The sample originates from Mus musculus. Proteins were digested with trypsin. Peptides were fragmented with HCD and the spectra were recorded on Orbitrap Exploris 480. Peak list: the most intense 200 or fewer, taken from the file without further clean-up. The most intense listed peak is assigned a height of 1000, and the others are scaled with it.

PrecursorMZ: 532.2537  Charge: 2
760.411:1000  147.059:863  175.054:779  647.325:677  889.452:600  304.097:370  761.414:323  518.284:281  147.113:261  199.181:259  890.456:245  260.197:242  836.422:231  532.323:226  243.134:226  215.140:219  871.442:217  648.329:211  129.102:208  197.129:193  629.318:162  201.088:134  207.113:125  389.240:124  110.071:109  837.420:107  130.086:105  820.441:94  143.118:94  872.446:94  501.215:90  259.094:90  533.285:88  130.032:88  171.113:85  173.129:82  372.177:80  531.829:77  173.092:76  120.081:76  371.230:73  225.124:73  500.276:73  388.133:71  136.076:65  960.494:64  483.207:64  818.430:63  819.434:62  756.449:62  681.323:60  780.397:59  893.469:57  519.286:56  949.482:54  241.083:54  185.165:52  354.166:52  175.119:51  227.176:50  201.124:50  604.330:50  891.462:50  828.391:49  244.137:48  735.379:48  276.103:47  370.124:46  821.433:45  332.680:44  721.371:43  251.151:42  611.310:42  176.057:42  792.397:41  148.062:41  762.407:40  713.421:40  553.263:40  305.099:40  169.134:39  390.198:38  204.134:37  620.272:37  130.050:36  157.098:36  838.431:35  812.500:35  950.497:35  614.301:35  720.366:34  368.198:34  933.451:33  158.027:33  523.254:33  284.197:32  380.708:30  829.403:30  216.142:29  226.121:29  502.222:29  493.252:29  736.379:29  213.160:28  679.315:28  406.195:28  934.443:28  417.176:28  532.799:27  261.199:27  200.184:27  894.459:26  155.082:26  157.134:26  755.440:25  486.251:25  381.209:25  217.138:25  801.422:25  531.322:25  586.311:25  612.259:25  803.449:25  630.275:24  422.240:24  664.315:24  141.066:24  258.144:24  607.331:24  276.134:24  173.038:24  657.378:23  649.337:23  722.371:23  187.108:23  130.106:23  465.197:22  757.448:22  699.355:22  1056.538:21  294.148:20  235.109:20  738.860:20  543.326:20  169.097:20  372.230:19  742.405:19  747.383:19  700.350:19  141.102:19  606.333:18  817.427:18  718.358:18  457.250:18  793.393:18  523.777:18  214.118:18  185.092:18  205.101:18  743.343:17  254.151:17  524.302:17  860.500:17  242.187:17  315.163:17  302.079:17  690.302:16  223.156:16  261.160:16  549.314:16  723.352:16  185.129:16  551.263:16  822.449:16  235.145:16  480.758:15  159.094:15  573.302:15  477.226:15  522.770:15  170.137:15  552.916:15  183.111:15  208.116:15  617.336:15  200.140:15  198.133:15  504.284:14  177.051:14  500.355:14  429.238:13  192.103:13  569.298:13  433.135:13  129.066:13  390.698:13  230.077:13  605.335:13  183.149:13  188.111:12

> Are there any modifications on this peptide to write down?
Nope.

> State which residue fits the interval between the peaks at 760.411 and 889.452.
Observed 129.041, residue mass 129.043, matched to glutamate (E).

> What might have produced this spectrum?
CAELEEELK
Confidence in the match: 99%

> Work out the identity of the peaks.
129.102 (y1-H2O), 130.086 (y1-NH3), 147.059 (a2), 147.113 (y1), 148.062 (a2 isotope), 173.092 (int. AE-CO), 175.054 (b2), 176.057 (b2 isotope), 201.088 (int. AE), 215.140 (int. EL-CO), 216.142 (int. EL-CO isotope), 225.124 (int. EL-H2O), 241.083 (int. EE-H2O), 242.187 (y2-H2O), 243.134 (int. EL), 244.137 (int. EL isotope), 259.094 (int. EE), 260.197 (y2), 261.199 (y2 isotope), 276.103 (a3), 304.097 (b3), 305.099 (b3 isotope), 315.163 (y5-H2O²⁺), 354.166 (int. ELE-H2O), 370.124 (int. EEE-H2O), 371.230 (y3-H2O), 372.177 (int. ELE), 372.230 (y3-H2O isotope), 380.708 (y6²⁺), 381.209 (y6²⁺ isotope), 388.133 (int. EEE), 389.240 (y3), 417.176 (b4), 500.276 (y4-H2O), 518.284 (y4), 519.286 (y4 isotope), 629.318 (y5-H2O), 647.325 (y5), 648.329 (y5 isotope), 649.337 (y5 2nd isotope), 742.405 (y6-H2O), 760.411 (y6), 761.414 (y6 isotope), 871.442 (y7-H2O), 872.446 (y7-H2O isotope), 889.452 (y7), 890.456 (y7 isotope), 891.462 (y7 2nd isotope), 960.494 (y8)

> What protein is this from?
Tropomyosin alpha-1 chain (Tpm1, P58771), residues 190 to 198.

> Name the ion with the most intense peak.
m/z 760.411, ion y6, the last 6 residues (LEEELK), charge 1+.